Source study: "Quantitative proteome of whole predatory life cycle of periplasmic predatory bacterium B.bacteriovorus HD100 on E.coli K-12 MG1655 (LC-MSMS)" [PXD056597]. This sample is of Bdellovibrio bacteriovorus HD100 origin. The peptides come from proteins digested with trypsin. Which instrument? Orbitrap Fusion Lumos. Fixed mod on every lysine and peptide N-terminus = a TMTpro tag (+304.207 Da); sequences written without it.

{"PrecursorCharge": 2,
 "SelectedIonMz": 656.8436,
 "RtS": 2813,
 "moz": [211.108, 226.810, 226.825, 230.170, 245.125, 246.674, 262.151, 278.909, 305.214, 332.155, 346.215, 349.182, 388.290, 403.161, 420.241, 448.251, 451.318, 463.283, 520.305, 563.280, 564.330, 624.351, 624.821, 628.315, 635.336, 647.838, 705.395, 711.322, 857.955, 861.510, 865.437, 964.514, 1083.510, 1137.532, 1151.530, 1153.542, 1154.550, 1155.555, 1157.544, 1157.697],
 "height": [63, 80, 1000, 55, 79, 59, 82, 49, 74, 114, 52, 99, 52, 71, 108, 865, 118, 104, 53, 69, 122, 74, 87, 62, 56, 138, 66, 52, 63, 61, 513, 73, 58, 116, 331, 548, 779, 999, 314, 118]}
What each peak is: 262.151: y2 +SR, 349.182: y3 +S, 448.251: y4 +V, 563.280: y5 +D, 463.283: b2 +GT, 564.330: b3 +T, 865.437: b5 +WD, 964.514: b6 +V, 245.125: y2-NH3, 332.155: y3-NH3, 647.838: precursor-H2O++, 403.161: int(TWD), 305.214: cleaved tag
Putative peptide: GTTWDVSSR
Posterior probability: 0.99
Competing matches: nothing close
Modified residues: only the fixed ones; Elemental formula: C50[13C]7H90N14[15N]2O19; Monoisotopic mass: 1311.6744 Da; Precursor error: -1.3 ppm; Explained intensity: 31%; Cleavages seen: 6 of 8; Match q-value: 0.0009; Organism: Bdellovibrio bacteriovorus; Residues whose order the peaks leave open: G1-T2, S8-R9